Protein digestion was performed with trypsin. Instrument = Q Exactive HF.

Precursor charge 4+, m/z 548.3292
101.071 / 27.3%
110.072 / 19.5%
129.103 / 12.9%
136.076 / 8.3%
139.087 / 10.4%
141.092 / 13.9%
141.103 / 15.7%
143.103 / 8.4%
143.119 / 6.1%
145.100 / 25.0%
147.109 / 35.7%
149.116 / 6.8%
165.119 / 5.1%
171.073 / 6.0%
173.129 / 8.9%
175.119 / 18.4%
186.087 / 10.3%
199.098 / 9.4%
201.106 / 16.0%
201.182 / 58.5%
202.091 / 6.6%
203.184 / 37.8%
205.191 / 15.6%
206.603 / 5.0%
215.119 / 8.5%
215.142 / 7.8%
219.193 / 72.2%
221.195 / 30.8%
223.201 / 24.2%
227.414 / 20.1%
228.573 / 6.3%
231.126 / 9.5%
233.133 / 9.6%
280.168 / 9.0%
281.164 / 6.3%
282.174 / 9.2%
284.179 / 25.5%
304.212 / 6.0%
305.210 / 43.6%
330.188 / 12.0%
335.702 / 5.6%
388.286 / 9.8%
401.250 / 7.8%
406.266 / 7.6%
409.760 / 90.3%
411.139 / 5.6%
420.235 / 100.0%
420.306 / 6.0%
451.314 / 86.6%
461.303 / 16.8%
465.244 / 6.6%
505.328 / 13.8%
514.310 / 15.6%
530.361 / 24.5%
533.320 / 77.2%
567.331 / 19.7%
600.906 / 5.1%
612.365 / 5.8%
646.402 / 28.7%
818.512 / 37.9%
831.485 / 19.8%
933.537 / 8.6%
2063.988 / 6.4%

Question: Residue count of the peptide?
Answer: It contains 14 residues.

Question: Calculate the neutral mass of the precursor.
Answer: 2189.288 Da, i.e. (m/z − 1.00728) × 4.

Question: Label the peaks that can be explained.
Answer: 175.119 y1+ +R; 304.212 y2++ +K[+304.2054]; 818.512 y4+ +PN; 409.760 y4++; 933.537 y5+ +D; 567.331 y7++ +TV; 420.235 b1+ +[+304.2054]-D; 533.320 b2+ +L; 646.402 b3+ +I; 831.485 b5+ +QG; 401.250 y4-NH3++; 505.328 a2+; 101.071 imm Q; 305.210 cleaved tag

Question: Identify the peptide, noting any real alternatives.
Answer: [+304.2054]-DLIQGLLTVDPNK[+304.2054]R
Chance of being right: 99%

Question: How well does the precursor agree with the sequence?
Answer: Against the calculated m/z of 548.3321, the error is -5.3 ppm.

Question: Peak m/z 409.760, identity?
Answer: m/z 409.760 is y4++: the last 4 residues (PNKR), charge 2+.

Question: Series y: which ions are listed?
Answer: y1, y2, y4, y5 and y7.

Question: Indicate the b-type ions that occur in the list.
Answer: b1, b2, b3 and b5.